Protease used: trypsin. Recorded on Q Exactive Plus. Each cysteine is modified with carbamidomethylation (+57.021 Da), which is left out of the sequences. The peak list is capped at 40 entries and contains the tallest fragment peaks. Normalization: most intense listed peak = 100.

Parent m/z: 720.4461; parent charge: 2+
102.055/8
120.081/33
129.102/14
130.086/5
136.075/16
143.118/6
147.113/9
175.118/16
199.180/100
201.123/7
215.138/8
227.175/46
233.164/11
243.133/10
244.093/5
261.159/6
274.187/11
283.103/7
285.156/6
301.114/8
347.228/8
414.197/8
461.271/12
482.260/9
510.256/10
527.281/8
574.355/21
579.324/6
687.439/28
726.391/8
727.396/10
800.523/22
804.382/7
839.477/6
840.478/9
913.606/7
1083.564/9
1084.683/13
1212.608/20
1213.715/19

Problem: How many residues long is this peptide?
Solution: 13 residues long.

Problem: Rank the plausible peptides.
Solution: LLEGNLIILNSLK (high)

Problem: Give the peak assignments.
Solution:
102.055: imm(E)
129.102: y1-H2O
130.086: y1-NH3
147.113: y1
199.180: a2
201.123: int(SL)
215.138: int(LE-CO)
227.175: b2
243.133: int(LE)
283.103: int(EGN-H2O)
285.156: int(GNL)
301.114: int(EGN)
347.228: y3
414.197: int(LEGN)
461.271: y4
510.256: b5-NH3
527.281: b5
574.355: y5
687.439: y6
800.523: y7
913.606: y8
1213.715: y11

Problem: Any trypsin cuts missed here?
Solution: No site was missed.

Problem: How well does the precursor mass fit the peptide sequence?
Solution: Computed m/z 720.4452, giving +1.2 ppm error.

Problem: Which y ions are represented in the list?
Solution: y1, y3, y4, y5, y6, y7, y8 and y11.

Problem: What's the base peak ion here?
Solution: m/z 199.180 corresponds to a2, i.e. the first 2 residues (LL), charge 1+, minus CO.